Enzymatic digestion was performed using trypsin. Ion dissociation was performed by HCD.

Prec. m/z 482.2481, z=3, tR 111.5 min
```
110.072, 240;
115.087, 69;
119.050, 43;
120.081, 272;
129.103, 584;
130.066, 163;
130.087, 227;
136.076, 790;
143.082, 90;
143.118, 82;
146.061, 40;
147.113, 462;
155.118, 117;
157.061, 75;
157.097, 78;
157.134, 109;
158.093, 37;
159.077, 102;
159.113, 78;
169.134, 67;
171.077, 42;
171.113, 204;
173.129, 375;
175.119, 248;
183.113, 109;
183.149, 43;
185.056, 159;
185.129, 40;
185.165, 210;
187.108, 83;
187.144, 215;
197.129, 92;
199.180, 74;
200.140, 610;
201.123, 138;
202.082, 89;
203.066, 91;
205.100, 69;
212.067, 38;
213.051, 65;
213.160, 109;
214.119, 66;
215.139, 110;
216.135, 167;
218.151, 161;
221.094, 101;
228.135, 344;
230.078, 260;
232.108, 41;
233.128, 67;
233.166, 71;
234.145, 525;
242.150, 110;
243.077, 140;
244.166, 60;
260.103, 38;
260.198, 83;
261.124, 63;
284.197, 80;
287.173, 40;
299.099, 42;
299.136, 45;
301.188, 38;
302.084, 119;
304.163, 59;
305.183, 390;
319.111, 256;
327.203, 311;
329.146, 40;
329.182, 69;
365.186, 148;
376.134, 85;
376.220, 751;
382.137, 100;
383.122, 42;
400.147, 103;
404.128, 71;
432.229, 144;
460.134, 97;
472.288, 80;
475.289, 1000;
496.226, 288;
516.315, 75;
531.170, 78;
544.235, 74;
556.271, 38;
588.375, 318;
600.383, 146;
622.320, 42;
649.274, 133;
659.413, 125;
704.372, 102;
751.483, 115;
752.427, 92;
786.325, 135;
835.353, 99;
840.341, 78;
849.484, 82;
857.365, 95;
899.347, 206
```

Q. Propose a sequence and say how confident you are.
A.
- NLVNDDDAIVAASK | confident

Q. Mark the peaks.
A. y1-H2O (129.103) | y1-NH3 (130.087) | y1 (147.113) | a2 (200.140) | y2-H2O (216.135) | b2 (228.135) | y2 (234.145) | VAA internal (242.150) | AIV internal (284.197) | y3-H2O (287.173) | y3 (305.183) | b3 (327.203) | VND internal (329.146) | VAAS internal (329.182) | y4 (376.220) | NDDD internal (460.134) | y5 (475.289) | b5 (556.271) | y6 (588.375) | y7 (659.413) | b7 (786.325) | b8-NH3 (840.341) | b8 (857.365)

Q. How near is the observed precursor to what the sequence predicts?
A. +1.3 ppm, based on a calculated m/z of 482.2475.

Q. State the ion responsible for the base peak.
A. That's y5 at m/z 475.289, in other words the last 5 residues (VAASK), charge 1+.

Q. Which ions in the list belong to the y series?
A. y1, y2, y3, y4, y5, y6 and y7.